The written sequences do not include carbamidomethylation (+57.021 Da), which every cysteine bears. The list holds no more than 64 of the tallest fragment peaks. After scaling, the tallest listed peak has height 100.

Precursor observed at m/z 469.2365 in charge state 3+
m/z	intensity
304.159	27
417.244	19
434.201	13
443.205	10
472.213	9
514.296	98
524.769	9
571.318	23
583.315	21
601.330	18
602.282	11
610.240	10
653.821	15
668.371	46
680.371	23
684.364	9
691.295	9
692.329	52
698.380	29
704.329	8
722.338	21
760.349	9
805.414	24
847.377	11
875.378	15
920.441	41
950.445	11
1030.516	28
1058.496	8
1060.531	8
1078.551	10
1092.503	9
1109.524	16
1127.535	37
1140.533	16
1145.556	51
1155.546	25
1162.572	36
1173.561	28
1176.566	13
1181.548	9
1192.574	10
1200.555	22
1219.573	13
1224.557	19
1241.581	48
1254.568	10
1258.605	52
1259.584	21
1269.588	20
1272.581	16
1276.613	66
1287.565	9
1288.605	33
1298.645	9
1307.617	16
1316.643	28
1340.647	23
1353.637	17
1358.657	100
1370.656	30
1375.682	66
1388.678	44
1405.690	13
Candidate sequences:
1. VNNKDLPSPIER with an aluminium ion in place of three protons (+23.958 Da); the site is not settled: 90%
Observed mass: 1404.688 Da
Fragment ions: 304.159 [y2] | 417.244 [y3] | 514.296 [y4] | 583.315 [y5-H2O] | 601.330 [y5] | 653.821 [y11^2+] | 680.371 [y6-H2O] | 691.295 [b6-NH3] | 698.380 [y6] | 875.378 [b8-NH3] | 950.445 [y8] | 1060.531 [y9-H2O] | 1078.551 [y9] | 1192.574 [y10] | 1288.605 [y11-H2O] | 1405.690 [p]

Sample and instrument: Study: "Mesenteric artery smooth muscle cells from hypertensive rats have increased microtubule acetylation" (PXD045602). Sample organism: Rattus norvegicus. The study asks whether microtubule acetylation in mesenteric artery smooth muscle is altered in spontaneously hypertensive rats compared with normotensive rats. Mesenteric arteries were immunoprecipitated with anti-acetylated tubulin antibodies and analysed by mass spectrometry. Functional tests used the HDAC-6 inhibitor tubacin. Mesenteric arteries (100 µg) immunoprecipitated with anti-acetylated tubulin antibodies, eluted, modified FASP, trypsin plus Glu-C digestion, STAGE-tip cleanup; timsTOF Pro LC-MS/MS. Proteins were proteolysed with trypsin. Measured on timsTOF Pro. The software merged each recognised isotope cluster into one peak at charge 1.